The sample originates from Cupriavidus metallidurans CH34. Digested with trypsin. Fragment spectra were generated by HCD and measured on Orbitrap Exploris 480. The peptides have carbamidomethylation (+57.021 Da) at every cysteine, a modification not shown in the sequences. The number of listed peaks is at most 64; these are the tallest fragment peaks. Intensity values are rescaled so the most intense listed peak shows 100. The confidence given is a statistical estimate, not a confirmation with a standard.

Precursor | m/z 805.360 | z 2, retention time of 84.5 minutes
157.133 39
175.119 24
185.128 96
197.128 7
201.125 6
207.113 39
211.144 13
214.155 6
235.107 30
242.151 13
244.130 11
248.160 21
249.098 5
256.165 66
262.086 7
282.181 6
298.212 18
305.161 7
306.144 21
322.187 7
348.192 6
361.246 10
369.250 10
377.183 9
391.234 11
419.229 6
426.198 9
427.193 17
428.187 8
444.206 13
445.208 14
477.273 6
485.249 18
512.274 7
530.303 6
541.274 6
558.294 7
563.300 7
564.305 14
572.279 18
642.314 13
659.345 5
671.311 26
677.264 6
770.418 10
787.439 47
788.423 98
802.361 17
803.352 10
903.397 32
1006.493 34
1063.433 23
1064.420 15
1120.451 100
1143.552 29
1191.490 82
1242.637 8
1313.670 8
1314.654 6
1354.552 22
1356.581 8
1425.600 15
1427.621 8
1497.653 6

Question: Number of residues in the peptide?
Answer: The peptide has 14 residues.

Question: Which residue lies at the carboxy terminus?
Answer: Arginine (R)

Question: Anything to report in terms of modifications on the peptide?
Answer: No modifications to list.

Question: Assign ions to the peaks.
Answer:
175.119 y1
322.187 y2
485.249 y3
671.311 y5
802.361 y6
903.397 y7
1063.433 y8
1120.451 y9
1191.490 y10
1354.552 y11
1425.600 y12
185.128 b2
256.165 b3
419.229 b4
305.161 y2-NH3
157.133 a2
391.234 a4
207.113 internal-AY-CO
235.107 internal-AY
262.086 internal-CT
306.144 internal-AAY
377.183 internal-AAYA

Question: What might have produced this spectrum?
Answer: LAAYAGCTMGEYFR (firm, 99%)